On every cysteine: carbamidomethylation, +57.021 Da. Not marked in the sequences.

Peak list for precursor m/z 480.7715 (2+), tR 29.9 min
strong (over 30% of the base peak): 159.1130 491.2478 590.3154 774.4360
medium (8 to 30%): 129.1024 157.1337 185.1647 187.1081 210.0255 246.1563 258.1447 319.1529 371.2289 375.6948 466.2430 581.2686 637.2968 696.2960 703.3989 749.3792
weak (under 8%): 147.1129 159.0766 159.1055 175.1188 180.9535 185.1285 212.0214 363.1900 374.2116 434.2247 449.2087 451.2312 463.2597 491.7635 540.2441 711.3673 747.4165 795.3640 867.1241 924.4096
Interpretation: SVALVGATDK
Confidence in the match: very strong
PTMs: none | Chemical formula: C41H73N11O15 | Calculated monoisotopic mass: 959.5288 Da | Share of listed intensity explained: 63% | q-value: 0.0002 | Source protein: Acetyl-CoA synthetase (cbdbA1077, A0A916KMQ7) | Neutral mass: 959.528 Da
Assigned peaks: 129.1024 y1-H2O, 147.1129 y1, 157.1337 int AL-CO, 159.1130 a2, 185.1285 int AL, 187.1081 b2, 258.1447 b3, 363.1900 y3, 371.2289 b4, 434.2247 y4, 491.2478 y5, 590.3154 y6, 703.3989 y7, 774.4360 y8

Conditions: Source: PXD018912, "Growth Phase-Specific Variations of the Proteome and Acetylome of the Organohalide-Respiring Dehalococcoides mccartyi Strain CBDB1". Source organism: Dehalococcoides mccartyi CBDB1. Experimental condition: strain: CBDB1; material: cells; medium: carbonate-buffered synthetic medium with acetate, hydrogen and 1,2,3-trichlorobenzene. The digesting enzyme was trypsin.